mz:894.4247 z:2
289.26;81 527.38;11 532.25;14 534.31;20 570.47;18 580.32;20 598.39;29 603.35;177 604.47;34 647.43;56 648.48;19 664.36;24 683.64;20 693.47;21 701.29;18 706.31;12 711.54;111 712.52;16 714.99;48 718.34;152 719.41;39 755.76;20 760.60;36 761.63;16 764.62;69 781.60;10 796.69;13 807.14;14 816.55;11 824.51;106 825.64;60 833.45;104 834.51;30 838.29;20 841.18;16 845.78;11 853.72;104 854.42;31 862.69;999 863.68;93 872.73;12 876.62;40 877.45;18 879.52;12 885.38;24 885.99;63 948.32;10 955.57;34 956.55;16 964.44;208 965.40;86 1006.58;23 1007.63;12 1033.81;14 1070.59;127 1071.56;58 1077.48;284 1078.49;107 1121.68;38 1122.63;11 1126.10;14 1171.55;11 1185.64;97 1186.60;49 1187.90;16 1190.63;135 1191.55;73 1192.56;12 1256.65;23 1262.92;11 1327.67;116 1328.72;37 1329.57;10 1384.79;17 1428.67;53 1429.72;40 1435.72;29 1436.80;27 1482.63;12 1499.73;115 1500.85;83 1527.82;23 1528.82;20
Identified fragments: 289.26 y(2) +NR, 603.35 y(5) +AQD, 718.34 y(6) +D, 833.45 y(7) +D, 964.44 y(8) +M, 1077.48 y(9) +L, 1190.63 y(10) +L, 1327.67 y(11) +H, 664.36 y(11)²⁺, 1428.67 y(12) +T, 714.99 y(12)²⁺, 1527.82 y(13) +V, 764.62 y(13)²⁺, 598.39 b(5), 711.54 b(6) +L, 824.51 b(7) +L, 955.57 b(8) +M, 1070.59 b(9) +D, 1185.64 b(10) +D, 1256.65 b(11) +A, 1499.73 b(13) +QD, 580.32 b(5)-H2O, 693.47 b(6)-H2O, 885.38 p-H2O²⁺, 604.47 y(5)+i, 712.52 b(6)+i, 719.41 y(6)+i, 825.64 b(7)+i, 834.51 y(7)+i, 956.55 b(8)+i, 965.40 y(8)+i, 1071.56 b(9)+i, 1078.49 y(9)+i, 1186.60 b(10)+i, 1191.55 y(10)+i, 1328.72 y(11)+i, 1429.72 y(12)+i, 1500.85 b(13)+i, 1528.82 y(13)+i
Plausible peptides:
#1 IM[Oxidation]VTHLLMDDAQDNR (99%)
PTMs: oxidation on M2
Chemical formula: C73H122N22O26S2
Precursor error: +0.4 ppm
Share of listed intensity explained: 59%
Cleavages seen: 11 of 14
Protein match: AprA (aprA, A8JZM3)
Measured neutral mass: 1786.835 Da

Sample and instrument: The study covers Bathymodiolus thermophilus and Bathymodiolus azoricus. Sample details: material: gill tissue. Protein digestion was performed with trypsin. The fragment scans are low resolution (about ±0.5 m/z).